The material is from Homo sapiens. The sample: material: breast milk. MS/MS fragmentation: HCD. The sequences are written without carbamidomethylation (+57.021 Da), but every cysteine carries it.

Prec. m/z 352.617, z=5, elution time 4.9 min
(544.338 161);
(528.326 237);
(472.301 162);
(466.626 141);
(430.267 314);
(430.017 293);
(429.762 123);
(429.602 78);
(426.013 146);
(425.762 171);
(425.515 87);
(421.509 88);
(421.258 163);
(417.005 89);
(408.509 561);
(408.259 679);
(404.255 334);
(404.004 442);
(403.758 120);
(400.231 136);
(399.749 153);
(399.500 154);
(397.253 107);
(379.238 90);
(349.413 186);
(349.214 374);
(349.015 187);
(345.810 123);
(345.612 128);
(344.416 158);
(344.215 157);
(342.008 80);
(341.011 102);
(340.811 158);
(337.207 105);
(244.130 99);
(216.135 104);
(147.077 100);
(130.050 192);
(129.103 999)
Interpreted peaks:
| m/z | ion |
|---|---|
| 349.214 | precursor-NH3(5+) |
| 528.326 | y4 |
| 130.050 | b1 |
| 349.015 | precursor-H2O(5+) |
| 349.413 | precursor-NH3(5+) isotope |
| 472.301 | y12(3+) |
| 544.338 | y9(2+) |
| 400.231 | y3 |
| 429.762 | y7(2+) |
| 147.077 | y1 |
| 244.130 | y2 |
| 379.238 | y6(2+) |
| 429.602 | y11(3+) |
Matches:
  (ac)-SSKKAKTKTTKKRPQ - 99%
Mods: acetylation on the N-terminus | Monoisotopic mass: 1758.0476 Da | Intensity explained: 26% | Bond coverage: 10 of 14 | From protein: Myosin regulatory light chain 12B (MYL12B, O14950) | Protein positions: 2-16 | Observed mass: 1758.049 Da | Residues whose order the peaks leave open: S2-K3, A5-K6, T7-K8, T10-K11